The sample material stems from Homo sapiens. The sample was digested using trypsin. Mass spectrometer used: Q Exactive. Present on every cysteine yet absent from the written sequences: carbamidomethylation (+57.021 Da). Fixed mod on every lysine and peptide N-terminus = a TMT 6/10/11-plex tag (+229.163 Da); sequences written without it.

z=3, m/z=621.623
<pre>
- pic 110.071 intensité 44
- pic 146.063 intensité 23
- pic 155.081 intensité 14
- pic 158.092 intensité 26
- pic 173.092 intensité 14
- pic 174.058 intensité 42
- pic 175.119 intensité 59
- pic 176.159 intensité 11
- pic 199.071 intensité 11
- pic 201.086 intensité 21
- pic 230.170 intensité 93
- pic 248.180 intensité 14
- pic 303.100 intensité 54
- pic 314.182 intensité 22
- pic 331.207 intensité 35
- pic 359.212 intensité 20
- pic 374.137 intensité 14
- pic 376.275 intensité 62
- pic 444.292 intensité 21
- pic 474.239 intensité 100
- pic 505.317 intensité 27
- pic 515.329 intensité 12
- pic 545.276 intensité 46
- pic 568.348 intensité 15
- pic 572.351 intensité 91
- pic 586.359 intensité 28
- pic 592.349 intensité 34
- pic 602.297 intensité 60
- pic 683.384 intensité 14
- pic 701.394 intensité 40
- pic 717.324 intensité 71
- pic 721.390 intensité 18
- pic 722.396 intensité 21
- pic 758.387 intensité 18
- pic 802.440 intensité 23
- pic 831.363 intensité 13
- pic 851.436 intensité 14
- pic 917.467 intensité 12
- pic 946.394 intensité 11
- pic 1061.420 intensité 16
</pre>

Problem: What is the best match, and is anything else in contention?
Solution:
1. EDAGDNDDTEGAIGVR (99%)

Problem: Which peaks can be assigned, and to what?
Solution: y1+ at 175.119, y3+ at 331.207, y4+ at 444.292, y5+ at 515.329, y6+ at 572.351, y7+ at 701.394, y8+ at 802.440, y9+ at 917.467, b1+ at 359.212, b2+ at 474.239, b3+ at 545.276, b4+ at 602.297, b5+ at 717.324, b6+ at 831.363, b7+ at 946.394, b8+ at 1061.420, y1-NH3+ at 158.092, y3-NH3+ at 314.182, y7-H2O+ at 683.384, whole tag at 230.170

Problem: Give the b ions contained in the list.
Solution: b1, b2, b3, b4, b5, b6, b7 and b8.